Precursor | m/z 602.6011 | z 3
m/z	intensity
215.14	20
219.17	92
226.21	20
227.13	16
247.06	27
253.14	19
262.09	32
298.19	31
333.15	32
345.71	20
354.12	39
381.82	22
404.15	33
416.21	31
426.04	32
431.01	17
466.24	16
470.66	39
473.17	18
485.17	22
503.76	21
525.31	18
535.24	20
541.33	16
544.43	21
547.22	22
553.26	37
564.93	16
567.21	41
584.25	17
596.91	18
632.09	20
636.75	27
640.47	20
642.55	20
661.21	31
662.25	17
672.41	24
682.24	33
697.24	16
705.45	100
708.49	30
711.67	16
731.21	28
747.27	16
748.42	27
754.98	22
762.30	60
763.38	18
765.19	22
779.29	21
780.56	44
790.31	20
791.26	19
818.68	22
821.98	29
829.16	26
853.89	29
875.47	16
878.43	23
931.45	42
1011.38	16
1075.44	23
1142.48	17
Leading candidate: VFTDHMFVM(+15.99)DYAADK
Estimated confidence: 99%
PTMs: oxidation on M9; Chemical formula: C81H116N18O25S2; Precursor error: +0.8 ppm; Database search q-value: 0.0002; Neutral mass: 1804.781 Da; Order taken from the database: T3-D4, H5-M6, D14-K15
Fragment annotation: 262.09 = y_2; 333.15 = y_3; 404.15 = y_4; 567.21 = y_5; 682.24 = y_6; 829.16 = y_7; 1075.44 = y_9; 672.41 = y_11^2+; 780.56 = y_13^2+; 853.89 = y_14^2+; 247.06 = b_2; 731.21 = b_6; 878.43 = b_7; 219.17 = a_2

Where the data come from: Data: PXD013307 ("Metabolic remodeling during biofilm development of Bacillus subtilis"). The sample was sourced from Bacillus subtilis subsp. subtilis NCIB 3610 = ATCC 6051 = DSM 10. Sample conditions: strain: NCIB 3610; material: pellicle biofilm cells; time: 28 h. For digestion, trypsin was used. Precursors were fragmented using HCD. Low-resolution MS/MS; allow 0.5 m/z on fragment masses.